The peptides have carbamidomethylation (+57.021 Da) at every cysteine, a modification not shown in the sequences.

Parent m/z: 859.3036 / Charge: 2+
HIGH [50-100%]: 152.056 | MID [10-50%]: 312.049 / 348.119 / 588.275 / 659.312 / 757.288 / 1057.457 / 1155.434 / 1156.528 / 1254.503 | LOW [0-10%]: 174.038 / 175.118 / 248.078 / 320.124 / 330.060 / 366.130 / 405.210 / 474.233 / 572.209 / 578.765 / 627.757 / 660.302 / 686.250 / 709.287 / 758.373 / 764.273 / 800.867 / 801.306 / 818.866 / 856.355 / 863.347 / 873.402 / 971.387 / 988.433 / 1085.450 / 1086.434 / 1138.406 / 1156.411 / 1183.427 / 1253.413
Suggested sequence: DSYVS(+79.97)DDVANS(+79.97)TER (strong, 95%); alternatively DSYVS(+79.97)DDVANST(+79.97)ER (very weak, 5%)
Modified residues: phosphorylation on S5 and phosphorylation on S11 | Formula: C62H98N18O35P2 | Precursor mass error: +0.5 ppm | Explained intensity: 47% | Cleavages seen: 9 of 13 | Order not shown by the fragments: D1-Y3, S5-D6, T12-E13
Fragment assignments (top candidate): y1 = 175.118; y3 = 405.210; y4 = 572.209; y5 = 686.250; y6 = 757.288; y7 = 856.355; y8 = 971.387; y10 = 1253.413; b3 = 366.130; y4-H3PO4 = 474.233; y5-H3PO4 = 588.275; y6-H3PO4 = 659.312; y7-H3PO4 = 758.373; y8-H3PO4 = 873.402; y9-H3PO4 = 988.433; y10-H3PO4 = 1155.434; y11-H3PO4 = 1254.503; y11-H3PO4++ = 627.757; y12-H3PO4++ = 709.287; b3-H2O = 348.119; b7-H3PO4 = 764.273; b8-H3PO4 = 863.347

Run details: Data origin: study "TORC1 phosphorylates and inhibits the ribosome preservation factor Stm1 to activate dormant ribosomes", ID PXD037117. Organisms in this study: Saccharomyces cerevisiae and Homo sapiens. Conditions of this sample: extract: phosphopeptides (Fe(III)-IMAC enrichment). For these measurements the instrument was Orbitrap Fusion Lumos.